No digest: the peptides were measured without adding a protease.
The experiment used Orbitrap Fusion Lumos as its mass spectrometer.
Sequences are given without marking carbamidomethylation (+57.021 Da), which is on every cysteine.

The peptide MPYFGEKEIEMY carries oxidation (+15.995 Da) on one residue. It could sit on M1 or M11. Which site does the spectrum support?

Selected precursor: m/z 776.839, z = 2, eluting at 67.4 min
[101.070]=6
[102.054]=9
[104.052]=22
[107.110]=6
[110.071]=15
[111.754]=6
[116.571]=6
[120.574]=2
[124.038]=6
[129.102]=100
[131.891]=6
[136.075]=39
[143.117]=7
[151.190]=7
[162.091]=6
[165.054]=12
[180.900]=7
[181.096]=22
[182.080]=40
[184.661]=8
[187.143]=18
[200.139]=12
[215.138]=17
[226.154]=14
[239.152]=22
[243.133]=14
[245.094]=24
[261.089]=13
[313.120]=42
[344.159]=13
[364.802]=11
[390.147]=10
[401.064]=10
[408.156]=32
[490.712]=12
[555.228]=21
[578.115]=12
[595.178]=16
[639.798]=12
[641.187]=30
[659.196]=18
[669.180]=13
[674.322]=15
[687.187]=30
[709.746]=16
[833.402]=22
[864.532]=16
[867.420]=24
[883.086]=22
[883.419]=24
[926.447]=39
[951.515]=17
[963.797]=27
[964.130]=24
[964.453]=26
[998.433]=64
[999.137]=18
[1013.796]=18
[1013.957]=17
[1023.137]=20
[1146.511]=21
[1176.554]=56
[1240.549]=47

The modification is placed on M1, which gives M(+15.99)PYFGEKEIEMY. Take y2 at 313.120, b8 at 998.433 and b10 at 1240.549: this evidence fits M1 and not M11.

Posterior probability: 0.99
Labelled peaks:
mz,ion
182.080,y1
313.120,y2
245.094,b2
408.156,b3
555.228,b4
998.433,b8
1240.549,b10
181.096,b2-CH4SO
344.159,b3-CH4SO
390.147,b3-H2O
490.712,b8-H2O++
1176.554,b10-CH4SO
102.054,immonium E
104.052,immonium M
136.075,immonium Y